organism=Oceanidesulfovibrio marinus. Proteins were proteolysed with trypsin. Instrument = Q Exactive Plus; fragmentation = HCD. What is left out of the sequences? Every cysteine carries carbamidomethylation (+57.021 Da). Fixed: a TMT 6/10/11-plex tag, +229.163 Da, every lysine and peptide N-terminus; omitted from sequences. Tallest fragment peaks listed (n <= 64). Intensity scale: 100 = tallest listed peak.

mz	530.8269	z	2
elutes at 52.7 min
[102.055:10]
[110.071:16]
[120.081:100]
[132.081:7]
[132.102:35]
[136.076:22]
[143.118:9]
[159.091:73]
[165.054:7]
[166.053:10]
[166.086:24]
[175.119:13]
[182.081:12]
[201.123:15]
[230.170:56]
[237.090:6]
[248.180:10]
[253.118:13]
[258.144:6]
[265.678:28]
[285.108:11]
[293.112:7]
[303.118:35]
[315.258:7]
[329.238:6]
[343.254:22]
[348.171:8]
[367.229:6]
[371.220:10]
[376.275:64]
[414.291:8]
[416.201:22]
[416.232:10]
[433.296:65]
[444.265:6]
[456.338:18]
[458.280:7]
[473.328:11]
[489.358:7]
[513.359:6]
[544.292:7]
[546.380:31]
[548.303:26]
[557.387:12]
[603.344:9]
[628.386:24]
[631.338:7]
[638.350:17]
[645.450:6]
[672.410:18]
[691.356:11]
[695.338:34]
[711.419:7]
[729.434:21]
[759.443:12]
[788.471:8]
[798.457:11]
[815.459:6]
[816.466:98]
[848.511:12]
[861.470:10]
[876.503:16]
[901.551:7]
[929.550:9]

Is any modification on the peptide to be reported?
No reportable modification.

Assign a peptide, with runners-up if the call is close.
1. ILTDSGII	very strong

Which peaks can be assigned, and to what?
132.102 → y1
343.254 → b1
456.338 → b2
557.387 → b3
672.410 → b4
759.443 → b5
816.466 → b6
929.550 → b7
798.457 → b6-H2O
315.258 → a1
788.471 → a6
901.551 → a7
230.170 → intact tag

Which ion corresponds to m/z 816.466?
For m/z 816.466, the assignment is b6: the first 6 residues (ILTDSG), charge 1+.

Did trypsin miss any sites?
No.